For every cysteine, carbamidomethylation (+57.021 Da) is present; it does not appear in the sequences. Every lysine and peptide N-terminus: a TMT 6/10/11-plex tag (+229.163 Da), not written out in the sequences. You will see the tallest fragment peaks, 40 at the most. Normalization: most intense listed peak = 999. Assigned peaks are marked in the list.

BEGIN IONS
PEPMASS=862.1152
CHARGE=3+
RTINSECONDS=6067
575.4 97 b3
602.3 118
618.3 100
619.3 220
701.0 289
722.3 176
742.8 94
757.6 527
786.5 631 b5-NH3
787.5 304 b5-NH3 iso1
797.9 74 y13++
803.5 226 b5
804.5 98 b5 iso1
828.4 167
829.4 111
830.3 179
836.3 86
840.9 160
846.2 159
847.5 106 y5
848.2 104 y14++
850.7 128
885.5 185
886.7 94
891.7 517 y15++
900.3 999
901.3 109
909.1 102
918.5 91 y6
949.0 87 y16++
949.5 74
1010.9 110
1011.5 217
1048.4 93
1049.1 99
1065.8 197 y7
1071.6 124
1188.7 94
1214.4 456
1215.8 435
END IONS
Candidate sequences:
1) ANCIDSTASAEAVFASEVRK	90%
Modified residues: only the fixed ones | Formula: C104[13C]8H184N28[15N]2O37S | Bonds covered: 8 of 19 | Protein match: RNA 2'-O-methyltransferase FBLL1 (Fbll1, Q80WS3) | Protein positions: 260-279 | Organism: Mus musculus

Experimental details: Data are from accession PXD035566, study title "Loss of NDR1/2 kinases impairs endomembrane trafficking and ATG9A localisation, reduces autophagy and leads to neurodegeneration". Sample from Mus musculus. Recorded for this sample: strain: C57BL/6J background; material: hippocampus; time: postnatal day 20; extract: total proteome (phospho-enrichment flow-through), high-pH reversed-phase fraction; tmt mix: 5 control and 5 Ndr1/2 double knockout hippocampi; fraction: high-pH fraction 4. Proteins were cut into peptides with trypsin. Instrument and fragmentation method: Orbitrap Eclipse, CID. The fragment scans are low resolution (about ±0.5 m/z).